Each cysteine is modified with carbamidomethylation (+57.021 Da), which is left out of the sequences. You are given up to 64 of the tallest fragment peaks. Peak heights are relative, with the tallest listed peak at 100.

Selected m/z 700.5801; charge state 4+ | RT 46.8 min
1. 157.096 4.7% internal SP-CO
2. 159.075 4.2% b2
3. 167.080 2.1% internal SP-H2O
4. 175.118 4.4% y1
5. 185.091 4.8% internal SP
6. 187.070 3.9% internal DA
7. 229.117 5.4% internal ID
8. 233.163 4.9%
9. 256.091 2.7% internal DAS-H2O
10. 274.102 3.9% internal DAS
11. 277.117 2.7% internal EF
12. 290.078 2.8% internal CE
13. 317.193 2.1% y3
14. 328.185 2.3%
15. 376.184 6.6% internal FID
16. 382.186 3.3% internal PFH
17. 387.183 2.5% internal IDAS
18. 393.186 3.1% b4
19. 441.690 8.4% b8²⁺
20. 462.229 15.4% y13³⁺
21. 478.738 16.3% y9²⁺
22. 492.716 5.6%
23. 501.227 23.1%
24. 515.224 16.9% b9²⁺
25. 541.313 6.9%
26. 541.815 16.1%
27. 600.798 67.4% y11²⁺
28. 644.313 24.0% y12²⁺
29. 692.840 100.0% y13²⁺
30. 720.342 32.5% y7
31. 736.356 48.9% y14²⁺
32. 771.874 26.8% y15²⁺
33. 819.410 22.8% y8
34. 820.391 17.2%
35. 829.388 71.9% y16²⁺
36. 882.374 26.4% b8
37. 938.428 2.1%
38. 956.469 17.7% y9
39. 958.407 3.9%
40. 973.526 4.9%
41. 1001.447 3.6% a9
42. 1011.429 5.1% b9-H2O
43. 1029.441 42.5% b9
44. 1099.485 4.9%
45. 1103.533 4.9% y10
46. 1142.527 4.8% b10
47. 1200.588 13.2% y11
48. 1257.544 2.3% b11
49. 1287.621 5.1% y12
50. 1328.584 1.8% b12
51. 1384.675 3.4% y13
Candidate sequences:
  ASPHSLCEFIDASPSPFHVCATAAAR 99%
Modifications: only the fixed ones | Mass error: +0.3 ppm | Share of listed intensity explained: 87% | Protein's organism: Mycolicibacterium smegmatis | Observed mass: 2798.291 Da | Order taken from the database: A1-S2, P3-H4, S5-E8, C20-A23

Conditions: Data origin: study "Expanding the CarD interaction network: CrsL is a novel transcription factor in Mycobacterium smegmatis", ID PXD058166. Species: Mycolicibacterium smegmatis. The sample: material: cells; genotype: ApeB-FLAG; treatment: anhydrotetracycline induction; dose: 10 ng/mL anhydrotetracycline; time: stationary phase (24 h); medium: Middlebrook 7H9 with 0.2% glycerol and 0.05% Tween 80; extract: anti-FLAG immunoprecipitation eluate. Protease: trypsin. MS2 spectra: HCD, acquired on Orbitrap Fusion Lumos.